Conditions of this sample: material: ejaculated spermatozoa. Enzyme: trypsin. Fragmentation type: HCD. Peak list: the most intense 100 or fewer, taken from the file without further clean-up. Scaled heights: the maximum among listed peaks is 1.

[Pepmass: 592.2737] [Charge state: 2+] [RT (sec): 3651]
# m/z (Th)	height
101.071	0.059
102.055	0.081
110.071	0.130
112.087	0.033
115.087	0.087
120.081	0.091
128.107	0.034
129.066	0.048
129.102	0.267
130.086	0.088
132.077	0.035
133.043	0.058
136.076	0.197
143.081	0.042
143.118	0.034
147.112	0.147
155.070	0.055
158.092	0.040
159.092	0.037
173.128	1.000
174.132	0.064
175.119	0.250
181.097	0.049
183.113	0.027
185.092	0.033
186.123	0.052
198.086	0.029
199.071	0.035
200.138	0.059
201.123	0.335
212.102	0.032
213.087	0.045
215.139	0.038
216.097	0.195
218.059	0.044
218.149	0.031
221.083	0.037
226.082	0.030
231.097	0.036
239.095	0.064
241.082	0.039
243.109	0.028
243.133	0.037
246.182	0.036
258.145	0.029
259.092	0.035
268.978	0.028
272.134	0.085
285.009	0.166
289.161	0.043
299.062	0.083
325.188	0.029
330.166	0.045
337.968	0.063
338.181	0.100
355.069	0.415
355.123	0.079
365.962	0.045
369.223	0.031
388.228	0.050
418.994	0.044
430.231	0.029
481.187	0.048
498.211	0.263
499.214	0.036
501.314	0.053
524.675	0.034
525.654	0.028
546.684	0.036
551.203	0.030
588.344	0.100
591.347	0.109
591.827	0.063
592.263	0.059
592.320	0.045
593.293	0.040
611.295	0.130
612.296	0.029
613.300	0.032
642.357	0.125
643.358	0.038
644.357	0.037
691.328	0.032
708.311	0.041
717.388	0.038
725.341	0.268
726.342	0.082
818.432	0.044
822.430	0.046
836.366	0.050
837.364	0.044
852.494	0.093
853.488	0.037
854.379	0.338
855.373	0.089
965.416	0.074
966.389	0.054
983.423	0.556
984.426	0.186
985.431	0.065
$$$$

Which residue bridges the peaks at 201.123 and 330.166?
The residue mass of glutamate (E) is 129.043, which matches the gap of 129.043.

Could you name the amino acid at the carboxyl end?
The residue is arginine (R).

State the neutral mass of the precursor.
The neutral mass is 1182.533 Da, from (m/z − 1.00728) × 2.

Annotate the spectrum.
E immonium at 102.06, R-NH3 immonium at 112.09, C(cam) immonium at 133.04, Y immonium at 136.08, y1-NH3 at 158.09, a2 at 173.13, a2 iso1 at 174.13, y1 at 175.12, b2-H2O at 183.11, b2 at 201.12, int LE-CO at 215.14, int EE-CO at 231.10, int EE-H2O at 241.08, int LE at 243.13, int EE at 259.09, b3 at 330.17, y2 at 338.18, y3-NH3 at 481.19, y3 at 498.21, y3 iso1 at 499.21, y4 at 611.30, y4 iso1 at 612.30, y5-NH3 at 708.31, y5 at 725.34, y5 iso1 at 726.34, y6-H2O at 836.37, y6-H2O iso1 at 837.36, y6 at 854.38, y7-H2O at 965.42, y7-NH3 at 966.39, y7 at 983.42, y7 iso1 at 984.43, y7 iso2 at 985.43

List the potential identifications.
1. SLEENLC(+57.02)YR (99%)

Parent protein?
Testis-specific gene 10 protein (TSGA10, Q9BZW7), residues 688 to 696.

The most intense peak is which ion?
At m/z 173.128 the ion is a2, which denotes the first 2 residues (SL), charge 1+, minus CO.